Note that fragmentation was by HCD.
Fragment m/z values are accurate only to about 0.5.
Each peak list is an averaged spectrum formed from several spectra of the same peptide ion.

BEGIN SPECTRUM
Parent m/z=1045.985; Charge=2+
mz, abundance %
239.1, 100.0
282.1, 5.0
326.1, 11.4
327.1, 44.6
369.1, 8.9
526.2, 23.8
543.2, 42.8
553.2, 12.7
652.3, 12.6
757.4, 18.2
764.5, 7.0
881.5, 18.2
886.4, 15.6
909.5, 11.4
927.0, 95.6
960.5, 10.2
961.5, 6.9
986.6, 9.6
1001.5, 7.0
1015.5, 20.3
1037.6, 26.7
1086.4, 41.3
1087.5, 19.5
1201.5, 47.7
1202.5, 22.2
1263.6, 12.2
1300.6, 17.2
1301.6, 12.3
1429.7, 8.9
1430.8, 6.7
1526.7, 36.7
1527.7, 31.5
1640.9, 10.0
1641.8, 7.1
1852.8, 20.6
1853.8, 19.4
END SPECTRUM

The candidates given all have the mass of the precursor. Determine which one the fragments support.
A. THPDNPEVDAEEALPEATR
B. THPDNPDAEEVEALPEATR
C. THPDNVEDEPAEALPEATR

A; THPDNPEVDAEEALPEATR. b and y ion matches: 12 for A, 8 for B and 8 for C.

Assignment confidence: 0.99
Fragment assignments: {"239.1": "b2+", "757.4": "y7+", "886.4": "y8+", "927.0": "y17++", "986.6": "y18-H2O++", "1015.5": "y9+", "1086.4": "y10+", "1087.5": "y10+ M+1", "1201.5": "y11+", "1202.5": "y11+ M+1", "1300.6": "y12+", "1301.6": "y12+ M+1", "1429.7": "y13+", "1430.8": "y13+ M+1", "1526.7": "y14+", "1527.7": "y14+ M+1", "1640.9": "y15+", "1641.8": "y15+ M+1", "1852.8": "y17+", "1853.8": "y17+ M+1"}